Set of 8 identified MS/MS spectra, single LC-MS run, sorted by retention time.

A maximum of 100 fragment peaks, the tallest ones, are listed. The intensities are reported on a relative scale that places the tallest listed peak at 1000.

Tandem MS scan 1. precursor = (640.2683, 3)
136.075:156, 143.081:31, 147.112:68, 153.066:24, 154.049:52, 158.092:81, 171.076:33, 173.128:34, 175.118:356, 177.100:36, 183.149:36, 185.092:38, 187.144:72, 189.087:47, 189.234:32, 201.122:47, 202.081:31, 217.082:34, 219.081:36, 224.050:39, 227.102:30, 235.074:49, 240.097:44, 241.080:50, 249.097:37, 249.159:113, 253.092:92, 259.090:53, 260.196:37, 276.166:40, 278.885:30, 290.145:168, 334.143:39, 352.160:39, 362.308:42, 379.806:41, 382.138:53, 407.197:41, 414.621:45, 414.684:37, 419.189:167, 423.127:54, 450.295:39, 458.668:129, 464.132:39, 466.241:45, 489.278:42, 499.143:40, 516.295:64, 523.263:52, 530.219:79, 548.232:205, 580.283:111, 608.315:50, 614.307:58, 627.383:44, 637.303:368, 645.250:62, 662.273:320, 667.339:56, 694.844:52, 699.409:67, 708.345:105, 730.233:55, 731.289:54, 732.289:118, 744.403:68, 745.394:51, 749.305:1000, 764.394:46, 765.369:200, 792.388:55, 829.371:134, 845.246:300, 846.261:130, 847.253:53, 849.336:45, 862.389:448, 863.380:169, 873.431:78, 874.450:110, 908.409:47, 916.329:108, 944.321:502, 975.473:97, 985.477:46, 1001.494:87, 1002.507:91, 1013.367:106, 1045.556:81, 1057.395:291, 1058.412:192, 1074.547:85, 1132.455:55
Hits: {"C[+45.9877]GQEEHDVLLSNEEDR": "fairly high, 90%"}
Organism: Canis lupus
Neutral mass: 1917.783 Da
Assignments:
- 175.118: y1
- 290.145: y2
- 419.189: y3
- 548.232: y4
- 662.273: y5
- 749.305: y6
- 862.389: y7
- 975.473: y8
- 1074.547: y9
- 464.132: b4
- 730.233: b6
- 845.246: b7
- 423.127: b7²⁺
- 944.321: b8
- 1057.395: b9
- 158.092: y1-NH3
- 530.219: y4-H2O
- 645.250: y5-NH3
- 731.289: y6-H2O
- 732.289: y6-NH3
- 414.621: b7-NH3²⁺
- 916.329: a8
- 173.128: internal-LS-CO
- 201.122: internal-LS
- 202.081: internal-SN
- 241.080: internal-EE-H2O
- 253.092: internal-HD
- 259.090: internal-EE
- 352.160: internal-HDV
- 382.138: internal-EHD

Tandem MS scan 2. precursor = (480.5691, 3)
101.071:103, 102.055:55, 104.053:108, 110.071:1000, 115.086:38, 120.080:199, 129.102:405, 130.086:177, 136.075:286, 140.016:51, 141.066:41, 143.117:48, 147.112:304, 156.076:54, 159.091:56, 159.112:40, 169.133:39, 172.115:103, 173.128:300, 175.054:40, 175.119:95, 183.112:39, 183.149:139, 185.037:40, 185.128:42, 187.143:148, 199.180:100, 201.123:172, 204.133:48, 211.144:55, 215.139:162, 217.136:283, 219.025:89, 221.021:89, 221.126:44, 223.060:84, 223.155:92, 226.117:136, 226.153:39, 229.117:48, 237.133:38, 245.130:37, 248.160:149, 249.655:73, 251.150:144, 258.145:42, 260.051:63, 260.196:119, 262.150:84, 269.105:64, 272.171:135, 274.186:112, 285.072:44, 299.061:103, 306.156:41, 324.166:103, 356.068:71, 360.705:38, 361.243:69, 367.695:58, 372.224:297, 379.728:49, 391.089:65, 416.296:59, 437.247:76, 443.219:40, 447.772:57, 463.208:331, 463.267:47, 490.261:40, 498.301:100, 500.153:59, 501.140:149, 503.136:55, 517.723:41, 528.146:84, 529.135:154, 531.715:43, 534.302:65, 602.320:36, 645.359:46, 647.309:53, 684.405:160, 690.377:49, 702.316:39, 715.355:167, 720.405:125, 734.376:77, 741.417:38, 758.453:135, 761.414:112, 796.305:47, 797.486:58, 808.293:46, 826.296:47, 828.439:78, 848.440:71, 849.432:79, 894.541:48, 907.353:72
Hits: {"QC[+45.9877]MHPLSVHLTK": "fairly high, 90%"}
Neutral mass: 1438.685 Da
Assignments:
- 147.112: y1
- 248.160: y2
- 361.243: y3
- 498.301: y4
- 249.655: y4²⁺
- 684.405: y6
- 797.486: y7
- 894.541: y8
- 447.772: y8²⁺
- 129.102: y1-H2O
- 130.086: y1-NH3
- 260.051: b2-H2O
- 391.089: b3-H2O
- 528.146: b4-H2O
- 529.135: b4-NH3
- 826.296: b7-NH3
- 531.715: b9-NH3²⁺
- 101.071: a1
- 306.156: internal-SVH-H2O
- 324.166: internal-SVH
- 437.247: internal-LSVH
- 534.302: internal-PLSVH
- 104.053: imm. M
- 110.071: imm. H

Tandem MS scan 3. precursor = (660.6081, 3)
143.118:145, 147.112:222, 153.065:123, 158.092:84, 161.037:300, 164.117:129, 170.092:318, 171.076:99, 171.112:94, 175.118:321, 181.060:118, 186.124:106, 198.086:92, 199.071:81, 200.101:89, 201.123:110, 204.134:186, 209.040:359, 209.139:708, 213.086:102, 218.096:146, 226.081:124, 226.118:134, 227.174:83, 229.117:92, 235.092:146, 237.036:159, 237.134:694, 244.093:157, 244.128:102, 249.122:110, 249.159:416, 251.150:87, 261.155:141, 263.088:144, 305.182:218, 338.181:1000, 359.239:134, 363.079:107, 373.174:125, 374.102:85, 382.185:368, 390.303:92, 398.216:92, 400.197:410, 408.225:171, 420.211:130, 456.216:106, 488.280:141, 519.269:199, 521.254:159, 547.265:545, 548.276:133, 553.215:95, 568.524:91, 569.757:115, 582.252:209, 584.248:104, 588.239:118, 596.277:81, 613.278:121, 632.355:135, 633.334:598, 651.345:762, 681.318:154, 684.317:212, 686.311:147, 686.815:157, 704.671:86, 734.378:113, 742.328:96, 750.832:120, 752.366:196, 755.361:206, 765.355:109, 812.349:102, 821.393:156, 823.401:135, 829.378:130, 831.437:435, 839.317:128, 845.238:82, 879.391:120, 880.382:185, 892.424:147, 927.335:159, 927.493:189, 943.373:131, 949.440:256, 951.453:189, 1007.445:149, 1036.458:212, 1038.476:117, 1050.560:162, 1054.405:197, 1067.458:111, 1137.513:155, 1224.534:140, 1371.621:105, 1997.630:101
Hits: {"SC[+45.9877]SGVEFSTSGHAYTDTGK": "fairly high, 90%"}
Neutral mass: 1978.802 Da
Assignments:
- 147.112: y1
- 204.134: y2
- 305.182: y3
- 420.211: y4
- 521.254: y5
- 684.317: y6
- 755.361: y7
- 892.424: y8
- 949.440: y9
- 1036.458: y10
- 1137.513: y11
- 1224.534: y12
- 1371.621: y13
- 686.311: y13²⁺
- 750.832: y14²⁺
- 237.036: b2
- 186.124: y2-H2O
- 742.328: y14-NH3²⁺
- 363.079: b4-H2O
- 209.040: a2
- 686.815: y13²⁺ M+1

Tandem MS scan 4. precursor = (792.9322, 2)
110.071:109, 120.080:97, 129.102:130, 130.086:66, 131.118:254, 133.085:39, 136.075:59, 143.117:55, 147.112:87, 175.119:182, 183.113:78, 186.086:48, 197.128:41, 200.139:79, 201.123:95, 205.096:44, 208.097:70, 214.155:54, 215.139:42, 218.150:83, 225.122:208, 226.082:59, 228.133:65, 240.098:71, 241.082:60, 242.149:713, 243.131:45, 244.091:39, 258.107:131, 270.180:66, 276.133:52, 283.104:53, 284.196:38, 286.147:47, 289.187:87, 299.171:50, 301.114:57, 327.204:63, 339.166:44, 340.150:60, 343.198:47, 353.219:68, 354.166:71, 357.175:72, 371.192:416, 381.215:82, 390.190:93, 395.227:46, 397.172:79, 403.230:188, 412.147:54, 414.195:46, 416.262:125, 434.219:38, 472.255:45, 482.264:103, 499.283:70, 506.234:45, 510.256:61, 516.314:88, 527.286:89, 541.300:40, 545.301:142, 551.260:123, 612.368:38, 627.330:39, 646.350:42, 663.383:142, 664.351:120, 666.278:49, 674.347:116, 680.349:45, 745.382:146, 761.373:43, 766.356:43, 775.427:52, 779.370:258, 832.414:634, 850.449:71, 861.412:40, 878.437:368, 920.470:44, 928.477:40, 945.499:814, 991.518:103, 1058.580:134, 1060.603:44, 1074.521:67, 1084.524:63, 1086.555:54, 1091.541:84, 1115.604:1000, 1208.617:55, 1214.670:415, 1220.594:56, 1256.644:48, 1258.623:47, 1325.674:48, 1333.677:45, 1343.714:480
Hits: {"LQEVGILSAEELQR": "high, 99%"}
Organism: Canis lupus
Neutral mass: 1583.850 Da
Order taken from the database: L1-Q2, L12-Q13
Assignments:
- 175.119: y1
- 416.262: y3
- 545.301: y4
- 674.347: y5
- 745.382: y6
- 832.414: y7
- 945.499: y8
- 1058.580: y9
- 1115.604: y10
- 1214.670: y11
- 1343.714: y12
- 242.149: b2
- 371.192: b3
- 527.286: b5
- 286.147: y2-NH3
- 928.477: y8-NH3
- 225.122: b2-NH3
- 354.166: b3-NH3
- 510.256: b5-NH3
- 214.155: a2
- 343.198: a3
- 499.283: a5
- 183.113: internal-LS-H2O
- 201.123: internal-LS
- 215.139: internal-EL-CO
- 240.098: internal-QE-H2O
- 243.131: internal-EL
- 258.107: internal-QE
- 270.180: internal-VGI
- 284.196: internal-GIL
- 339.166: internal-QEV-H2O
- 357.175: internal-QEV
- 414.195: internal-QEVG

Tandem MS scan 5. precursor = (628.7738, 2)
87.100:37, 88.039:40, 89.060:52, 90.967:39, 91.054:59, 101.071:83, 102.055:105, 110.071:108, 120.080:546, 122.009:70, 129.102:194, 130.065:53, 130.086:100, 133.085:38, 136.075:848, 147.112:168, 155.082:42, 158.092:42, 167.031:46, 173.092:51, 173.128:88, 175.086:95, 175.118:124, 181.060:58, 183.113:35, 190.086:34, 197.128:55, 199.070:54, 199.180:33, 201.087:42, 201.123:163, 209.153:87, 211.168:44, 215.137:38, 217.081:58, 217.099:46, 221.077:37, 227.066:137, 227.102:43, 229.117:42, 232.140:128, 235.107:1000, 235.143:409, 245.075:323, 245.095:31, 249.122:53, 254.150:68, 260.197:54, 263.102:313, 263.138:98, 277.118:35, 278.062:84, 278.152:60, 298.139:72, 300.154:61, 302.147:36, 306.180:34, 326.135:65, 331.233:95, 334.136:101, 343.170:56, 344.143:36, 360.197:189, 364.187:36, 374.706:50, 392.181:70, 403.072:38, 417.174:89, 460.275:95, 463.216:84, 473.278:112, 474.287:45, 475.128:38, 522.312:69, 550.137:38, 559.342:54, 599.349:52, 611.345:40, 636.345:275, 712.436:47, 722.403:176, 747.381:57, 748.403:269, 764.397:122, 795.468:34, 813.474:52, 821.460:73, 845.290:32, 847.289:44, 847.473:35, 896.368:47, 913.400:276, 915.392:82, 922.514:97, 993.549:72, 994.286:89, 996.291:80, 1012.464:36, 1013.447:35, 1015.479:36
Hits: {"EDVC[+45.9877]QYLQGR": "fairly high, 90%"}
Organism: Canis lupus
Neutral mass: 1255.533 Da
Assignments:
- 175.118: y1
- 232.140: y2
- 360.197: y3
- 473.278: y4
- 636.345: y5
- 764.397: y6
- 913.400: y7
- 1012.464: y8
- 245.075: b2
- 344.143: b3
- 158.092: y1-NH3
- 343.170: y3-NH3
- 747.381: y6-NH3
- 896.368: y7-NH3
- 227.066: b2-H2O
- 326.135: b3-H2O
- 475.128: b4-H2O
- 102.055: a1
- 217.081: a2
- 88.039: imm. D
- 101.071: imm. Q
- 136.075: imm. Y
Likely interfering peptide: DFATVYVEAIK, 2+, precursor 628.33. Ions: y1 147.112, y2 260.197, b2 263.102, y3 331.233, b3 334.136, y4 460.275, y5 559.342, y6 722.403, y8 922.514, y9 993.549

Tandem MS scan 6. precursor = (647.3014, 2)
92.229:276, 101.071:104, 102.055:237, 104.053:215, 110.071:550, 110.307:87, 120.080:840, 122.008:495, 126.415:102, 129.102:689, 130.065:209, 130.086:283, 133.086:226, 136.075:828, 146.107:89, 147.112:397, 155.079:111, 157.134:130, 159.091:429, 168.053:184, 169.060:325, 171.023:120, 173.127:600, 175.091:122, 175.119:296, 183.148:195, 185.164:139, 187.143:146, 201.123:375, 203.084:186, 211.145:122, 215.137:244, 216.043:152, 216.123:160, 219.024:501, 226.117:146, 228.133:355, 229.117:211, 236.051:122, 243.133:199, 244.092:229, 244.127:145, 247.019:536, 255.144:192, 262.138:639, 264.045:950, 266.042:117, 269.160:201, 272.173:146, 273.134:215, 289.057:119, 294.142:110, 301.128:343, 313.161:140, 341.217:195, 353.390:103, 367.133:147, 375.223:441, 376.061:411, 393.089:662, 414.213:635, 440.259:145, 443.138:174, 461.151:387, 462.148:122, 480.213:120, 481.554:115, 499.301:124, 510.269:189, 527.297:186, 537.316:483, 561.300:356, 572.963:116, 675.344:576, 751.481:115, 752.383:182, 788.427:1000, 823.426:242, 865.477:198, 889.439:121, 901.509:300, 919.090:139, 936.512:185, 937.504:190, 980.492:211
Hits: {"C[+45.9877]NEIINWLDK": "fairly high, 90%"}
Neutral mass: 1292.588 Da
Assignments:
- 147.112: y1
- 262.138: y2
- 375.223: y3
- 561.300: y4
- 675.344: y5
- 788.427: y6
- 901.509: y7
- 264.045: b2
- 393.089: b3
- 129.102: y1-H2O
- 130.086: y1-NH3
- 244.127: y2-H2O
- 247.019: b2-NH3
- 376.061: b3-NH3
- 122.008: a1
- 236.051: a2
- 341.217: internal-IIN
- 414.213: internal-INW
- 527.297: internal-IINW
- 102.055: imm. E
- 159.091: imm. W

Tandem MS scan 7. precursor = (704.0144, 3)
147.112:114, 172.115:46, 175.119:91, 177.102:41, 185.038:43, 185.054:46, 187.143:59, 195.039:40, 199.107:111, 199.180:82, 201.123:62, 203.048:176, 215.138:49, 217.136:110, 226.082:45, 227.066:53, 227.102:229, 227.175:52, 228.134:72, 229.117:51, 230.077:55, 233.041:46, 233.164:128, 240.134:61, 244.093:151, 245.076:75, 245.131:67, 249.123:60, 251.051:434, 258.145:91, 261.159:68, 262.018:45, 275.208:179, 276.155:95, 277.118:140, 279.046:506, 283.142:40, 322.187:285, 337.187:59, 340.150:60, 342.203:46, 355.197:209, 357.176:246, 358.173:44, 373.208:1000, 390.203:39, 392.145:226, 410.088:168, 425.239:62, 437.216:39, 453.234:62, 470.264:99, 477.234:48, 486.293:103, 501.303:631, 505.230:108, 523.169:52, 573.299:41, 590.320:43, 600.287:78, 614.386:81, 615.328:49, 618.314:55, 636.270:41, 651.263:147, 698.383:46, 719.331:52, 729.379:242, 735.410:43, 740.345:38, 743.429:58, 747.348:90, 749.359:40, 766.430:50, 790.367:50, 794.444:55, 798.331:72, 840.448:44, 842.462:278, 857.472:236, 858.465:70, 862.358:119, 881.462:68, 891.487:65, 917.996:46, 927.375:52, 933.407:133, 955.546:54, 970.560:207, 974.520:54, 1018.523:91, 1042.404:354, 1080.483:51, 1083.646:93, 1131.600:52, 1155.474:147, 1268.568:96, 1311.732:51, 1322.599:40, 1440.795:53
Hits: {"C[+45.9877]EMLFEDLLLNEIPEKK": "fairly high, 90%"}
Neutral mass: 2109.021 Da
Assignments:
- 147.112: y1
- 275.208: y2
- 501.303: y4
- 614.386: y5
- 743.429: y6
- 857.472: y7
- 970.560: y8
- 1083.646: y9
- 1440.795: y12
- 279.046: b2
- 410.088: b3
- 523.169: b4
- 840.448: y7-NH3
- 842.462: y14-NH3²⁺
- 251.051: a2
- 337.187: internal-PEK-H2O
- 342.203: internal-DLL
- 355.197: internal-PEK
- 357.176: internal-LNE
- 390.203: internal-LFE
- 392.145: internal-FED
- 470.264: internal-LLNE
- 505.230: internal-LFED
Likely interfering peptide: LFTDGNAALEFADFYDFR, 3+, precursor 704.66. Ions: y1 175.119, b2 261.159, y2 322.187, y3 437.216, b4 477.234, b7 719.331, y5 747.348, b8 790.367, y7 933.407, y8 1080.483, y10 1322.599

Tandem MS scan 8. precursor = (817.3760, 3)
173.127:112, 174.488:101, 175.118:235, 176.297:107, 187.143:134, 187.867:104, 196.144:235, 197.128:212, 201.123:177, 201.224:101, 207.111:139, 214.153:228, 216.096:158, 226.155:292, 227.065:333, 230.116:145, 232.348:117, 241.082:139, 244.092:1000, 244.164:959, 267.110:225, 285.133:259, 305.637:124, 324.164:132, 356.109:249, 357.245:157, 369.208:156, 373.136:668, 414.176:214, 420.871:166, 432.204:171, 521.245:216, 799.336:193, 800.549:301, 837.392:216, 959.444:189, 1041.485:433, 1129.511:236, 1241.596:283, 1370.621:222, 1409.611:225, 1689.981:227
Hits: {"DQELYFFHELSPGSC[+45.9877]FFLPK": "fairly high, 90%"}
Neutral mass: 2449.106 Da
Assignments:
- 244.164: y2
- 357.245: y3
- 1041.485: y9
- 521.245: y9²⁺
- 1241.596: y11
- 1370.621: y12
- 244.092: b2
- 373.136: b3
- 1409.611: b11
- 226.155: y2-H2O
- 227.065: b2-NH3
- 356.109: b3-NH3
- 216.096: a2
- 173.127: internal-LS-CO
- 201.123: internal-LS
- 285.133: internal-FH
- 414.176: internal-FHE

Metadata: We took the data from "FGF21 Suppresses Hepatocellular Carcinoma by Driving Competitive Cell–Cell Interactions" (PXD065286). The sample analysed here came from Canis lupus familiaris. Conditions of this sample: strain: MDCK; material: cells; genotype: FLAG-tagged ASK1 stable expression with tetracycline-inducible Scrib shRNA; extract: biotin switch, anti-FLAG immunoprecipitation of ASK1, trypsin digest. Digested with trypsin. The peptides were measured on Q Exactive.